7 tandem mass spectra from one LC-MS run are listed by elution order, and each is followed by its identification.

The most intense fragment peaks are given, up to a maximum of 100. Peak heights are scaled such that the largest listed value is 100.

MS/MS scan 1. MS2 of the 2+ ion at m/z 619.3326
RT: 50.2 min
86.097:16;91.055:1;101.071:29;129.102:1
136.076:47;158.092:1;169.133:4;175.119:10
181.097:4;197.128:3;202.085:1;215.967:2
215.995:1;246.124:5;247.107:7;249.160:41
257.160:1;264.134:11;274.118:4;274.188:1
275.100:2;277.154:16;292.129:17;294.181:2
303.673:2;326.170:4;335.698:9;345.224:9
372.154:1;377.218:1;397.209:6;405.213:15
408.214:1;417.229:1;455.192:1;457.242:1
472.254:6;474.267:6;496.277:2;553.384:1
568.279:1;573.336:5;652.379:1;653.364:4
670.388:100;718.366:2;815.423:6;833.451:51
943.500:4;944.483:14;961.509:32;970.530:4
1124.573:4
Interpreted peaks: immonium L/I at 86.097; immonium Q at 101.071; immonium Y at 136.076; y1-17 at 158.092; int. PV-28 at 169.133; y1 at 175.119; int. PV at 197.128; a2 at 249.160; y2-17 at 257.160; int. YQ-28 at 264.134; y2 at 274.188; b2 at 277.154; int. YQ at 292.129; int. PVE at 326.170; y6^2 at 335.698; y3 at 345.224; a3 at 377.218; int. PVEA at 397.209; b3 at 405.213; y7^2 at 417.229; int. YQY at 455.192; y4-17 at 457.242; y8-18^2 at 472.254; y4 at 474.267; int. PVEAV at 496.277; b4 at 568.279; y5 at 573.336; y6-18 at 652.379; y6-17 at 653.364; y6 at 670.388; y7 at 833.451; y8-18 at 943.500; y8-17 at 944.483; y8 at 961.509; y9 at 1124.573
Peptide: LYQYPVEAVR, probability 0.99
Source protein: Sucrose-6-phosphate hydrolase (scrB, P13522)
Residues: 336-345
Looks chimeric with: RIAVLTSGGDAPGMNAAVR (3+, m/z 619.33): b5 at 553.384; y7 at 718.366; y8 at 815.423; b10 at 970.530

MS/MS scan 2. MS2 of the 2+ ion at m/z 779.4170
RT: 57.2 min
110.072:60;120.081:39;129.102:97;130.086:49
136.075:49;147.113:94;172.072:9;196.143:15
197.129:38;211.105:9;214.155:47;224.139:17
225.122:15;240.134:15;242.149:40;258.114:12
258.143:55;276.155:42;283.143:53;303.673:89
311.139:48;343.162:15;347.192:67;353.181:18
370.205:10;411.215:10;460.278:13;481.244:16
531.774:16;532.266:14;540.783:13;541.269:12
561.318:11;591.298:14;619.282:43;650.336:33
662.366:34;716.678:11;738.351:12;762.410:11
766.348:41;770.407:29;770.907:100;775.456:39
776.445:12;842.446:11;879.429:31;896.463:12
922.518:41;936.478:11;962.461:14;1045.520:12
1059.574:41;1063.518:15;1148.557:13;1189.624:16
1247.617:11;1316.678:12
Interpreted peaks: immonium H at 110.072; immonium F at 120.081; y1-18 at 129.102; y1-17 at 130.086; y1 at 147.113; a2 at 214.155; b2-18 at 224.139; b2-17 at 225.122; b2 at 242.149; y2-18 at 258.143; y2 at 276.155; y3 at 347.192; b3-17 at 353.181; b3 at 370.205; y4 at 460.278; b4-18 at 481.244; b9-18^2 at 540.783; b9-17^2 at 541.269; y5 at 561.318; b5-17 at 619.282; y11-17^2 at 650.336; y6 at 662.366; b6-17 at 766.348; prec-18^2 at 770.407; prec-17^2 at 770.907; y7 at 775.456; b7-17 at 879.429; b7 at 896.463; y8 at 922.518; y9 at 1059.574; y11 at 1316.678
Peptide: QLQEHFLTTLAEK, probability 0.99
Source protein: Esterase family protein (IGS65_001445, A0AAX1K348)
Residues: 180-192

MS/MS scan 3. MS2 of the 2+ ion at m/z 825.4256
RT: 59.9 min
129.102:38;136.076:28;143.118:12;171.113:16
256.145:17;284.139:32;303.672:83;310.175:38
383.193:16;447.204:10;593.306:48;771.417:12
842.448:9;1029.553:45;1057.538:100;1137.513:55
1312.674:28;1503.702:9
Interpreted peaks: y1-18 at 129.102; immonium Y at 136.076; y2 at 310.175; int. PWY at 447.204; y4 at 593.306; b7 at 771.417; b8 at 842.448; a10 at 1029.553; b10 at 1057.538
Peptide: RVAIEMAASQPWYK, probability 0.90
Source protein: Transketolase (tkt, A0AAX1K0X2)
Residues: 603-616

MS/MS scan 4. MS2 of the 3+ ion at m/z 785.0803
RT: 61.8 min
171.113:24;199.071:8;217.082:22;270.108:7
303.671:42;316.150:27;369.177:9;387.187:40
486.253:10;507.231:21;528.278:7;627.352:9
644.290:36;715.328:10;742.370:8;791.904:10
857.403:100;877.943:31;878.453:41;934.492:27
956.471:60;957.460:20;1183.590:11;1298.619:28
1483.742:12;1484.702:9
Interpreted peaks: b2 at 171.113; int. SE-18 at 199.071; int. SE at 217.082; int. SEV at 316.150; b4-18 at 369.177; b4 at 387.187; b5 at 486.253; y4 at 507.231; y5 at 644.290; y6 at 715.328; y14^2 at 742.370; y15^2 at 791.904; y8 at 857.403; y17^2 at 877.943; y18^2 at 934.492; y9 at 956.471; y11 at 1183.590; y12 at 1298.619; y14 at 1483.742
Peptide: VASEVITAVGKDNLVAAAHC[Carbamidomethyl]ATR, probability 0.99
Source protein: PTS system sucrose-specific EIIBCA component (scrA, P12655)
Residues: 6-28

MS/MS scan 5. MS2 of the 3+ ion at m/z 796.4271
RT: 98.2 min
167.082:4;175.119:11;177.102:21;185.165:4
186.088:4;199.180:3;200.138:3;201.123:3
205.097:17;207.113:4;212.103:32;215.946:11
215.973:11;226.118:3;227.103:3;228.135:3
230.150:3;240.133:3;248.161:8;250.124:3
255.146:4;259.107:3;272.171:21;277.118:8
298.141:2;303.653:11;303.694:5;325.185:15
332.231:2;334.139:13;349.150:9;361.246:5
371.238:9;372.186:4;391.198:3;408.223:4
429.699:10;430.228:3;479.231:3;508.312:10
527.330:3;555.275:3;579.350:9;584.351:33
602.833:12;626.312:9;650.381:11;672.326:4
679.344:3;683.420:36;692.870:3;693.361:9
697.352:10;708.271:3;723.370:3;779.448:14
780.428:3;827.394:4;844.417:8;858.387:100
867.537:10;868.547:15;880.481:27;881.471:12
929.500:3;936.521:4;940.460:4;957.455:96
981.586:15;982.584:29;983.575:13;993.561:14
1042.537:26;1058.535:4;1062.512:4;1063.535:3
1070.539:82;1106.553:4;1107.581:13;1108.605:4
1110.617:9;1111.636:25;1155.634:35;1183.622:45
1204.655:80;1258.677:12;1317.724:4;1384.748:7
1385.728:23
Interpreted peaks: int. NA at 186.088; int. NL-28 at 200.138; int. PN at 212.103; int. NL at 228.135; y2-18 at 230.150; y2 at 248.161; int. IPN at 325.185; y3 at 361.246; b6^2 at 372.186; b7^2 at 429.699; b3 at 430.228; b8^2 at 479.231; y4 at 508.312; int. PNLTE at 555.275; y5 at 579.350; y11^2 at 602.833; int. PNLTEA at 626.312; y6 at 650.381; b5 at 672.326; b7 at 858.387; y8 at 880.481; b8 at 957.455; y9 at 993.561; b9 at 1070.539; y20-17^2 at 1107.581; a10 at 1155.634; b10 at 1183.622; y11 at 1204.655
Peptide: RLC[Carbamidomethyl]QNADVIIPNLTEAAFLTK, probability 0.99
Source protein: pyridoxal kinase (IGS65_003430, A0AAX1K487)
Residues: 128-148
Looks chimeric with: GFEFENAIVGGVVPR (2+, m/z 795.92): y1 at 175.119; b2 at 205.097; y2 at 272.171; b3 at 334.139; y3 at 371.238; y5 at 527.330; y6 at 584.351; y7 at 683.420; y9 at 867.537; y10 at 981.586

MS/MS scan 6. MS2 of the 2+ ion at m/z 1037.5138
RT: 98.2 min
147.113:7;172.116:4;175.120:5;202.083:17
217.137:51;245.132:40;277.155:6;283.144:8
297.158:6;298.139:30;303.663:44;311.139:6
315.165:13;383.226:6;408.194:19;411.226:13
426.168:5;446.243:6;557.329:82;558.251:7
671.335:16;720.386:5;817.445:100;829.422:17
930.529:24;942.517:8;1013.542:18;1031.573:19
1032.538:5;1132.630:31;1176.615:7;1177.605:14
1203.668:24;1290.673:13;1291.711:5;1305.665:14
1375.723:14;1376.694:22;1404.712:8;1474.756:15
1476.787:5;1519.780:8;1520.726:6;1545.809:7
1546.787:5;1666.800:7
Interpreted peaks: y1 at 147.113; int. NS at 202.083; a2 at 217.137; b2 at 245.132; int. IY at 277.155; int. YF-28 at 283.144; int. PEA at 298.139; int. YF at 311.139; b3 at 408.194; int. PEAI at 411.226; int. YFD at 426.168; y5 at 557.329; int. PYPEAI at 671.335; y6 at 720.386; y7 at 817.445; y8 at 930.529; y9 at 1031.573; y10 at 1132.630; y11 at 1203.668; y12 at 1290.673; y13 at 1404.712; y14 at 1519.780; y15 at 1666.800
Peptide: MIYFDNSATTLPYPEAIK, probability 0.99
Source protein: Aminotransferase (SMU_841, Q8DUR2)
Residues: 1-18

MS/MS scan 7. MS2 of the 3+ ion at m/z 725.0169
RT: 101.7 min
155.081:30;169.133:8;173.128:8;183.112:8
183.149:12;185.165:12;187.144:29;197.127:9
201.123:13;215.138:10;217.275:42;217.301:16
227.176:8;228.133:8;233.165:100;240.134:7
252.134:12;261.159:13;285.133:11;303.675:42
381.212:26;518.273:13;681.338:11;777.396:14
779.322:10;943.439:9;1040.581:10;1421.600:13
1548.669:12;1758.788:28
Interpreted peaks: a2 at 233.165; int. GPP at 252.134; b2 at 261.159; y3 at 381.212; y4 at 518.273; y5 at 681.338; y12 at 1548.669; y14 at 1758.788
Peptide: FIGPPLQDSFENFYHFSK, probability 0.90
Source protein: HAD family hydrolase (IGS65_002060, A0AAX1K3C6)
Residues: 44-61

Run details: Organism of origin: Streptococcus mutans serotype C. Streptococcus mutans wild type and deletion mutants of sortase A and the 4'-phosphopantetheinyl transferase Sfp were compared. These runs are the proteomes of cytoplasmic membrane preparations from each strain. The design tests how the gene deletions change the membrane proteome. Recorded for this sample: material: cytoplasmic membrane; medium: Terleckyj defined medium; genotype: wild type. The protease used was trypsin. Instrument for these spectra: Q Exactive HF.